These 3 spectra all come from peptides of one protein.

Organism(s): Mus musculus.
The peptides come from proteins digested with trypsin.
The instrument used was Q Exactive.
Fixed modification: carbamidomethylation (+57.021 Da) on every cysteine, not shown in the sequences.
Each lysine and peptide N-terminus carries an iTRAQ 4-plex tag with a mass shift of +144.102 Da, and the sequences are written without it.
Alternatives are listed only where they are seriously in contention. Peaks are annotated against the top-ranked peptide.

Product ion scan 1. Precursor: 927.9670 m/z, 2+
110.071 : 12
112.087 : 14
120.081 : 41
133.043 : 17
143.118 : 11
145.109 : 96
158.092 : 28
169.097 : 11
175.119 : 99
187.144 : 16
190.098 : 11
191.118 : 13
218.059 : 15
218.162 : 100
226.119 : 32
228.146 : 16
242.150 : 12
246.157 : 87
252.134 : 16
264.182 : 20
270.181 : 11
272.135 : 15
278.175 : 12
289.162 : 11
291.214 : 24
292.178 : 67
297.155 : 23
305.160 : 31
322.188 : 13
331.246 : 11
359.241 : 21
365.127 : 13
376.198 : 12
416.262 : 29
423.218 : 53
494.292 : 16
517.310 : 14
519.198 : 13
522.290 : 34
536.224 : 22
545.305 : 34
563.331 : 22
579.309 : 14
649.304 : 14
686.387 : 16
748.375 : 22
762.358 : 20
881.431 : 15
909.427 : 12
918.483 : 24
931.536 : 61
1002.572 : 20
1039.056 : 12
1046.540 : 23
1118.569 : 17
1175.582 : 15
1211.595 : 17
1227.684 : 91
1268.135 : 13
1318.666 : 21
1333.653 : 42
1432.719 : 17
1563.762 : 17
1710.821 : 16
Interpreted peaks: 175.119 is y1 +R | 289.162 is y2 +N | 536.224 is y4 +SC | 649.304 is y5 +I | 748.375 is y6 +V | 918.483 is y8 +GI | 1046.540 is y9 +Q | 1175.582 is y10 +E | 1333.653 is y12 +GT | 1432.719 is y13 +V | 1563.762 is y14 +M | 292.178 is b1 +F | 423.218 is b2 +M | 522.290 is b3 +V | 579.309 is b4 +G | 158.092 is y1-NH3 | 272.135 is y2-NH3 | 519.198 is y4-NH3 | 264.182 is a1 | 494.292 is a3 | 270.181 is internal-GIV | 112.087 is imm R-NH3 | 120.081 is imm F | 133.043 is imm C(cam) | 145.109 is cleaved tag
Peptide call: FMVGTEQGIVISCNR (prob. 99%)

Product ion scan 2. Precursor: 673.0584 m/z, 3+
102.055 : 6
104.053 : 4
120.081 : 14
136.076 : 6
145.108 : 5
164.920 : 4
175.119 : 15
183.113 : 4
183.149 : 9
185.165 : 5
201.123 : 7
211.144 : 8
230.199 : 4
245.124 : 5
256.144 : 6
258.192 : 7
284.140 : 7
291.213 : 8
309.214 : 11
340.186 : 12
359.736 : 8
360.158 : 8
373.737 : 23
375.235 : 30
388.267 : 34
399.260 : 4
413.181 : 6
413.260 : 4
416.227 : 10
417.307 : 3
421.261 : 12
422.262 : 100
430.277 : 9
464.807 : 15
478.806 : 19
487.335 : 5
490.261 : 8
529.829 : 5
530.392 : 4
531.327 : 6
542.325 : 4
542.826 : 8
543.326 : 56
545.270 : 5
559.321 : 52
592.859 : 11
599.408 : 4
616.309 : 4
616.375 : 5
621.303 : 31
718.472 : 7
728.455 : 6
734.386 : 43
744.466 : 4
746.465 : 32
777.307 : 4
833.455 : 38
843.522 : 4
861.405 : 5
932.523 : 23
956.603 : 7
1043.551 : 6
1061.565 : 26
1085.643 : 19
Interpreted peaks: 175.119 is y1 +R | 375.235 is y3 +IS | 490.261 is y4 +D | 621.303 is y5 +M | 734.386 is y6 +I | 833.455 is y7 +V | 932.523 is y8 +V | 1061.565 is y9 +E | 417.307 is b1 +K | 530.392 is b2 +I | 309.214 is b3^2 +S | 746.465 is b4 +E | 373.737 is b4^2 | 843.522 is b5 +P | 422.262 is b5^2 | 956.603 is b6 +I | 478.806 is b6^2 | 1085.643 is b7 +E | 543.326 is b7^2 | 592.859 is b8^2 +V | 245.124 is y2-NH3 | 1043.551 is y9-H2O | 599.408 is b3-H2O | 728.455 is b4-H2O | 413.260 is b5-H2O^2 | 718.472 is a4 | 183.113 is internal-IS-H2O | 183.149 is internal-PI-CO | 201.123 is internal-IS | 211.144 is internal-PI | 340.186 is internal-EPI | 360.158 is internal-IMD | 102.055 is imm E | 104.053 is imm M | 145.108 is cleaved tag
Peptide call: KISEPIEVVIMDISR (prob. 99%)

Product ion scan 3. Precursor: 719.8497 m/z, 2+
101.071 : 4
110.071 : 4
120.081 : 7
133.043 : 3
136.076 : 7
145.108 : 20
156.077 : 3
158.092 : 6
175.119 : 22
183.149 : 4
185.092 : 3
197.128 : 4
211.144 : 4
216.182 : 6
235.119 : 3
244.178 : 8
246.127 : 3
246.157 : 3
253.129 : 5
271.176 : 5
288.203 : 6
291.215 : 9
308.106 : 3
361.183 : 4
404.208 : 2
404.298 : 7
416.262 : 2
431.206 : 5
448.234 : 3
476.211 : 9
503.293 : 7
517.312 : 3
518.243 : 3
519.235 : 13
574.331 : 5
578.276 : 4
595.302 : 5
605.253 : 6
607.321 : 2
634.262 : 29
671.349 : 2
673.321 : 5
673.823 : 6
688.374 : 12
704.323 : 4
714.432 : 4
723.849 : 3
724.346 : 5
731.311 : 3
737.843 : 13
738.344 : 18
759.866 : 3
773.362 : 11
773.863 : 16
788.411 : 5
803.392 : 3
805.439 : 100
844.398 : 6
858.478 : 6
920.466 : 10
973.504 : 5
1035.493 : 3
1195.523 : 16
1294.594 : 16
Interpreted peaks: 175.119 is y1 +R | 288.203 is y2 +L | 448.234 is y3 +C | 595.302 is y4 +F | 805.439 is y6 +PL | 920.466 is y7 +D | 1035.493 is y8 +D | 1195.523 is y9 +C | 244.178 is b1 +V | 404.208 is b2 +C | 519.235 is b3 +D | 634.262 is b4 +D | 731.311 is b5 +P | 844.398 is b6 +L | 158.092 is y1-NH3 | 271.176 is y2-NH3 | 431.206 is y3-NH3 | 578.276 is y4-NH3 | 788.411 is y6-NH3 | 216.182 is a1 | 183.149 is internal-PL-CO | 211.144 is internal-PL | 308.106 is internal-FC | 518.243 is internal-PLFC | 120.081 is imm F | 133.043 is imm C(cam) | 145.108 is cleaved tag
Peptide call: VCDDPLFCLR (prob. 99%)

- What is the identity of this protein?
  Dynein axonemal intermediate chain 2 (Dnai2, A2AC93).

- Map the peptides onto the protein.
  KISEPIEVVIMDISR (296-310), FMVGTEQGIVISCNR (333-347), VCDDPLFCLR (450-459).

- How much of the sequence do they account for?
  Of 623 residues, they cover 40 (6%).